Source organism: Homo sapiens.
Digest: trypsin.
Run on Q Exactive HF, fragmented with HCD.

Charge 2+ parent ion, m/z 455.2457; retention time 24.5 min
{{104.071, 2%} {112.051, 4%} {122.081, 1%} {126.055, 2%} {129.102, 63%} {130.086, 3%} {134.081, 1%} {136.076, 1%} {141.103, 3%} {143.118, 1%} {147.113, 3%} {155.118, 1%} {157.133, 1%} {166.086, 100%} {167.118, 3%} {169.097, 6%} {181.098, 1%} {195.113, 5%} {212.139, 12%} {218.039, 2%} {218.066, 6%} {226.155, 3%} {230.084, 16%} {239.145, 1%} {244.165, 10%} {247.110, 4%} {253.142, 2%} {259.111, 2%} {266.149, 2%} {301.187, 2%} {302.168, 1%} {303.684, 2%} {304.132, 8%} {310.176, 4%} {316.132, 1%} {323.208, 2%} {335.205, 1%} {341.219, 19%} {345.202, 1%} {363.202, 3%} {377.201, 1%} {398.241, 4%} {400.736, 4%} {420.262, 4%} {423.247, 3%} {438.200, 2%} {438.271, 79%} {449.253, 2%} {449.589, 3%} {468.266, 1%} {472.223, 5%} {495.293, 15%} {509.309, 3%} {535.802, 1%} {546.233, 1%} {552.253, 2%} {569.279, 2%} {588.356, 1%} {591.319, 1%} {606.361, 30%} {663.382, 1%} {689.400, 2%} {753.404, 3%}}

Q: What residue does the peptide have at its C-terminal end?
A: Lysine (K)

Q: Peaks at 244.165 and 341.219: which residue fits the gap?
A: The gap comes to 97.054. The residue that fits is proline (P), residue mass 97.053.

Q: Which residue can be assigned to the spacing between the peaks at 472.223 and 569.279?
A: That is a gap of 97.056, so it matches proline (P) (residue mass 97.053).

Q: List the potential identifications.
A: [Carbamidomethyl]-VM[Oxidation]PAPPPK (high)

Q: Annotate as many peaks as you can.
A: y1 = 147.11, y2 = 244.17, y3 = 341.22, y4 = 438.27, y5 = 509.31, y6 = 606.36, y6 2+ = 303.68, y7 = 753.40, y7 2+ = 377.20, b2 = 304.13, b4 = 472.22, b5 = 569.28, y1-NH3 = 130.09, y2-H2O = 226.16, y3-H2O = 323.21, y4-H2O = 420.26, y7-CH4SO = 689.40, y7-CH4SO 2+ = 345.20, a1 = 129.10, p-CH4SO 2+ = 423.25, internal-PA-CO = 141.10, internal-PP-CO = 167.12, internal-PA = 169.10, internal-PP = 195.11, internal-PAP = 266.15, internal-M[Oxidation]PA = 316.13, internal-PAPP = 363.20